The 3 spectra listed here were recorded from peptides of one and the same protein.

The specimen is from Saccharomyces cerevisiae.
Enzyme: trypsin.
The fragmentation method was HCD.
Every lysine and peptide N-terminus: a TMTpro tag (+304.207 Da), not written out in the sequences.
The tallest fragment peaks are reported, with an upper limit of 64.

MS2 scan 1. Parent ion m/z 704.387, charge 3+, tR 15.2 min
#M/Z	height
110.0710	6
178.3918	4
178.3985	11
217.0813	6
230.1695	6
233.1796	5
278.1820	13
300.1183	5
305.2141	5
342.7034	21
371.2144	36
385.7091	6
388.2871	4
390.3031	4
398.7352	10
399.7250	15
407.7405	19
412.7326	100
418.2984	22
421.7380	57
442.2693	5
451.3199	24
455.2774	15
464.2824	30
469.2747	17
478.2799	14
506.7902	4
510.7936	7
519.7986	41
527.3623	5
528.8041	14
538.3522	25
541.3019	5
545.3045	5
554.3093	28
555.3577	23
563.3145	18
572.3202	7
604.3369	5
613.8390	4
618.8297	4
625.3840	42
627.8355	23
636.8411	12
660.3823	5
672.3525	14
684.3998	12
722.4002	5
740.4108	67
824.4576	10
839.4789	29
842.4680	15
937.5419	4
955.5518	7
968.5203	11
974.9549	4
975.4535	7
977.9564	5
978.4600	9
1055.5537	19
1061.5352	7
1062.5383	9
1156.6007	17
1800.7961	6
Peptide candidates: {"LHEGTITSEVDSSK": 0.99}
Identified fragments:
* 110.0710 = H immonium
* 217.0813 = int SE
* 278.1820 = b2^2+
* 305.2141 = cleaved tag
* 342.7034 = b3^2+
* 371.2144 = b4^2+
* 390.3031 = a1
* 412.7326 = b5-H2O^2+
* 418.2984 = b1
* 421.7380 = b5^2+
* 451.3199 = y1
* 469.2747 = b6-H2O^2+
* 478.2799 = b6^2+
* 519.7986 = b7-H2O^2+
* 527.3623 = a2
* 528.8041 = b7^2+
* 538.3522 = y2
* 555.3577 = b2
* 563.3145 = b8-H2O^2+
* 572.3202 = b8^2+
* 625.3840 = y3
* 627.8355 = b9-H2O^2+
* 636.8411 = b9^2+
* 684.3998 = b3
* 722.4002 = y4-H2O
* 740.4108 = y4
* 824.4576 = b5-H2O
* 839.4789 = y5
* 842.4680 = b5
* 937.5419 = b6-H2O
* 955.5518 = b6
* 968.5203 = y6
* 1055.5537 = y7
* 1156.6007 = y8

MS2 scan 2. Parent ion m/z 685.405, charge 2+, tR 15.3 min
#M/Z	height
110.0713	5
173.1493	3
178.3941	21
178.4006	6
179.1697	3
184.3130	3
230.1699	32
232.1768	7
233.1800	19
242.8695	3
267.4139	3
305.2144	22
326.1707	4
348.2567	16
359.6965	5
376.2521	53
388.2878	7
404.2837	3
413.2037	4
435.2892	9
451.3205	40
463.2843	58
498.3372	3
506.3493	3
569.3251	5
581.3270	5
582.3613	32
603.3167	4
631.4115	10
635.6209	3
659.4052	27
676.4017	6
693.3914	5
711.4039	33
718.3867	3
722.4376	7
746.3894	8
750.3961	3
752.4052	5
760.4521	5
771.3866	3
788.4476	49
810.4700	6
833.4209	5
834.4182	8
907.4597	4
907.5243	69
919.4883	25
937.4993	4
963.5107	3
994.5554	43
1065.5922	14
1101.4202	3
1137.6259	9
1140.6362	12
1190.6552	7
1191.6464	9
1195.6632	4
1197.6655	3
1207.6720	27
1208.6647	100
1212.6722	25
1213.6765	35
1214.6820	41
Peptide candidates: {"ASPVEMK": 0.99}
Identified fragments:
* 305.2144 = cleaved tag
* 326.1707 = int PVE
* 348.2567 = a1
* 376.2521 = b1
* 413.2037 = int SPVE
* 435.2892 = a2
* 451.3205 = y1
* 463.2843 = b2
* 582.3613 = y2
* 631.4115 = a4
* 659.4052 = b4
* 676.4017 = parent-H2O^2+
* 693.3914 = y3-H2O
* 711.4039 = y3
* 760.4521 = a5
* 788.4476 = b5
* 810.4700 = y4
* 907.5243 = y5
* 919.4883 = b6
* 994.5554 = y6

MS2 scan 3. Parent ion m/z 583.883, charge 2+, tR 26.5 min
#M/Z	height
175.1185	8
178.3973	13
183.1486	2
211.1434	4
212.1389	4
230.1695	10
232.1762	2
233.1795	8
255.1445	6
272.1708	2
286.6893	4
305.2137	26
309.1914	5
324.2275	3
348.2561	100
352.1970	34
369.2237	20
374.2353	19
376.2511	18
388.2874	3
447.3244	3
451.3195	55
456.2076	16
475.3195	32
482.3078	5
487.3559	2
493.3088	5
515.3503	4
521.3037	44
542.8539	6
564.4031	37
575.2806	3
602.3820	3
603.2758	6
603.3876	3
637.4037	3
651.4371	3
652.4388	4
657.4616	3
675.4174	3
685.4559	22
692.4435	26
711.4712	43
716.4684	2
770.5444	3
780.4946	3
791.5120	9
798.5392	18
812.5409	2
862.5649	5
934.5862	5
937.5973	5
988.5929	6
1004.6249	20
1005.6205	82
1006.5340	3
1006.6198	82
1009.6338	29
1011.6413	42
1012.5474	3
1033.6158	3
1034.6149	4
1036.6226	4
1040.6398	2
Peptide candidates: {"AVPILPPR": 0.99}
Identified fragments:
* 175.1185 = y1
* 255.1445 = y2-NH3
* 272.1708 = y2
* 305.2137 = cleaved tag
* 324.2275 = int PIL
* 348.2561 = a1
* 352.1970 = y3-NH3
* 369.2237 = y3
* 376.2511 = b1
* 447.3244 = a2
* 475.3195 = b2
* 482.3078 = y4
* 657.4616 = a4
* 675.4174 = y6-NH3
* 685.4559 = b4
* 692.4435 = y6
* 770.5444 = a5
* 791.5120 = y7
* 798.5392 = b5

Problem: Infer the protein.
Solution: Altered inheritance of mitochondria protein 3 (AIM3, P38266).

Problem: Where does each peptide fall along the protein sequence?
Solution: AVPILPPR (544-551), ASPVEMK (607-613), LHEGTITSEVDSSK (739-752).

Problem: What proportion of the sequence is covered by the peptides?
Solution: The peptides cover 29 of the 947 residues, i.e. 3%.